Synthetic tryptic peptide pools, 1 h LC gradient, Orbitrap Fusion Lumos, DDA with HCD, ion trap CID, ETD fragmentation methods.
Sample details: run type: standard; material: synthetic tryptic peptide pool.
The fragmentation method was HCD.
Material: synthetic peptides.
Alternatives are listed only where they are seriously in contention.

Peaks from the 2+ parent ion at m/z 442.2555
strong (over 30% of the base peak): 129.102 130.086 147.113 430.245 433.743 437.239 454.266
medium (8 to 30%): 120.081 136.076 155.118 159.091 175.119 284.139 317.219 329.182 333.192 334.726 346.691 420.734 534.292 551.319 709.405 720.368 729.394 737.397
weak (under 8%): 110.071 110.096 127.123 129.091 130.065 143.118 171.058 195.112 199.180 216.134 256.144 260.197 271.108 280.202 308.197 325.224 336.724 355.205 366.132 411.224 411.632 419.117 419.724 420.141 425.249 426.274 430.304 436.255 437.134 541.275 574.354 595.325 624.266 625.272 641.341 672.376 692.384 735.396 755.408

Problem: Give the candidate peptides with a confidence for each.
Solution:
- [+26.0157]-KGLEPWK (90%)

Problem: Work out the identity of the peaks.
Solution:
127.123: a1+
129.102: y1-H2O+
130.086: y1-NH3+
147.113: y1+
155.118: b1+
159.091: imm. W
195.112: b2-NH3+
256.144: internal PW-CO
284.139: internal PW
308.197: b3-NH3+
325.224: b3+
333.192: y2+
426.274: a4+
430.245: y3+
433.743: precursor-NH3++
436.255: b4-H2O+
437.239: b4-NH3+
454.266: b4+
534.292: b5-NH3+
541.275: y4-H2O+
551.319: b5+
672.376: y5+
709.405: a6+
720.368: b6-NH3+
729.394: y6+
737.397: b6+

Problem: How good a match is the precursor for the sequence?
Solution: Error in ppm: +0.1 (calculated m/z 442.2554).